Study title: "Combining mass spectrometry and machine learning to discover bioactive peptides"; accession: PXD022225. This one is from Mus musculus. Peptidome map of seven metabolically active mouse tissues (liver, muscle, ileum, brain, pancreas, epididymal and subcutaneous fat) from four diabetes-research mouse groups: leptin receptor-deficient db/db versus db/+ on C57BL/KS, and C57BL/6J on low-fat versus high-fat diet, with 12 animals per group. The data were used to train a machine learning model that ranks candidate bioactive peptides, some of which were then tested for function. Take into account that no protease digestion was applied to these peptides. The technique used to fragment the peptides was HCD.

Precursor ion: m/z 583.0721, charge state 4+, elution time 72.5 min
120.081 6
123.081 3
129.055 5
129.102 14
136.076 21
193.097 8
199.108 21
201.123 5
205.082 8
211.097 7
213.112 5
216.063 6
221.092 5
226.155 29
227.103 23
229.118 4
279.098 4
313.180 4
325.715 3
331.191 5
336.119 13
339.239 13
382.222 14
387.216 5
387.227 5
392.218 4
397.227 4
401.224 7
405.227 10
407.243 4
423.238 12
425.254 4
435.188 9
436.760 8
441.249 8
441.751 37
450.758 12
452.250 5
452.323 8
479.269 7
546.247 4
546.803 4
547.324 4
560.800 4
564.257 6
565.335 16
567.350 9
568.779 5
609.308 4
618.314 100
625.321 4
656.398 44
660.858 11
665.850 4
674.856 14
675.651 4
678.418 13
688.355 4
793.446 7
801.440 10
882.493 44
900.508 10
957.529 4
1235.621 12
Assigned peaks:
b11²⁺ 618.31
y8 882.49
y6 656.40
y8²⁺ 441.75
PK internal 226.16
PE internal 227.10
immonium Y 136.08
PE-CO internal 199.11
PEPKI internal 565.34
b12²⁺ 674.86
PKI internal 339.24
GYD internal 336.12
PEPKII internal 678.42
b11 1235.62
b8²⁺ 450.76
b8 900.51
b7 801.44
PKIID internal 567.35
VGYD internal 435.19
PKII internal 452.32
y2 205.08
GY-CO internal 193.10
b7²⁺ 401.22
b9²⁺ 479.27
GY internal 221.09
PEPK internal 452.25
DL-CO internal 201.12
b11-H2O²⁺ 609.31
DL internal 229.12
b7-H2O²⁺ 392.22
b10²⁺ 560.80
YD internal 279.10
b6 688.36
b12-H2O²⁺ 665.85
b9 957.53
Peptide: RKGMNTLVGYDLVPEPKIIDA (high, 99%)
Modifications: none
Molecular formula: C104H173N27O31S
Error: +3.5 ppm
Explained intensity: 75%
Backbone bonds with an ion: 10 of 20
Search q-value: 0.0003
Source protein: Cytochrome c oxidase subunit 5A, mitochondrial (Cox5a, P12787)
Species: Mus musculus
Neutral mass: 2328.259 Da
Residues the ladder does not order: R1-T6, P14-E15, P16-I19, D20-A21